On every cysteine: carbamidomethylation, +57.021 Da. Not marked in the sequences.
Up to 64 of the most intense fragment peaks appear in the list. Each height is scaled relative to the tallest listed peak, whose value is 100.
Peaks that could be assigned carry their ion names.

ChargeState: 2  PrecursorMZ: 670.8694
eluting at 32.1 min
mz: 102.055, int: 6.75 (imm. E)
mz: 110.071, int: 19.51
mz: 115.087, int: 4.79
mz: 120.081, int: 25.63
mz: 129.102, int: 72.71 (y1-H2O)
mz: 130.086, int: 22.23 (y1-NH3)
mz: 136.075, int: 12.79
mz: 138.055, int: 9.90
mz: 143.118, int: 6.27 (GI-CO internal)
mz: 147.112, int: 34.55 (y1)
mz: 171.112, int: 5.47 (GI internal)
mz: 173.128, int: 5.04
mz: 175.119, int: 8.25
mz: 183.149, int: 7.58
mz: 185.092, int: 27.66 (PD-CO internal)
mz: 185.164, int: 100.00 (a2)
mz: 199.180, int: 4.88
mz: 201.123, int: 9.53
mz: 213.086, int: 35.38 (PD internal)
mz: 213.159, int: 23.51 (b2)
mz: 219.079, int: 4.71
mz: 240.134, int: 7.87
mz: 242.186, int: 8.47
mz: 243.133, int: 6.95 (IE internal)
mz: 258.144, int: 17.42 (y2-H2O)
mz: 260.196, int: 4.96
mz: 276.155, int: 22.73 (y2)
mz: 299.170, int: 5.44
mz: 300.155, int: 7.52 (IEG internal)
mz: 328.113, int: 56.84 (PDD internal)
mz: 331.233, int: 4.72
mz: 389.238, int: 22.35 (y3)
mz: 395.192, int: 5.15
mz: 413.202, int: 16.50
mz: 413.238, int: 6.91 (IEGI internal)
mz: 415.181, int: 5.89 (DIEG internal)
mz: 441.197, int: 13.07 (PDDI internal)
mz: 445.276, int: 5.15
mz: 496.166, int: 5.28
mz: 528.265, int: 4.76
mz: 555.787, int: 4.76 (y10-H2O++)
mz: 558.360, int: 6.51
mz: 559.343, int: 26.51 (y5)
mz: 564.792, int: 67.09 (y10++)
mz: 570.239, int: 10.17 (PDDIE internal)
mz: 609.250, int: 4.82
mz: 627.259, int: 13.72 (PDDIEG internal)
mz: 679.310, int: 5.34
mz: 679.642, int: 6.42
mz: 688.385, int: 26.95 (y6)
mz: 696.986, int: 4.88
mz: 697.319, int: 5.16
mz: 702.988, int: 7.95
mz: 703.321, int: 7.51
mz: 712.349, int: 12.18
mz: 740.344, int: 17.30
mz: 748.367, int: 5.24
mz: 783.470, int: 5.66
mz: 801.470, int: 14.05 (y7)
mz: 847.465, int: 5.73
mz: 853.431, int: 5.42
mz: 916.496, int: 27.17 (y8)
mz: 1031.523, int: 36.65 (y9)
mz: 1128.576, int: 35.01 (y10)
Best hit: LVPDDIEGIIEK
Est. probability: 0.99
Mods: none; Molecular formula: C60H101N13O21; Calculated monoisotopic mass: 1339.7235 Da; Matched intensity: 73%; Cleavages seen: 9 of 11; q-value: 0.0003; Source protein: NADH-quinone oxidoreductase, E subunit (Cthe_0338, A3DC97); Observed mass: 1339.724 Da; Residues the ladder does not order: L1-V2, G8-I9

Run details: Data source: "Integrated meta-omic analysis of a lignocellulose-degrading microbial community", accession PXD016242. Experimental condition: organism: SEM1b microbial consortium (Ruminiclostridium thermocellum, Coprothermobacter proteolyticus, Methanothermobacter thermautotrophicus and others); material: cells from culture; medium: spruce cellulose medium; time: 18 h. Protein digestion was performed with trypsin. Instrument: Q Exactive, HCD.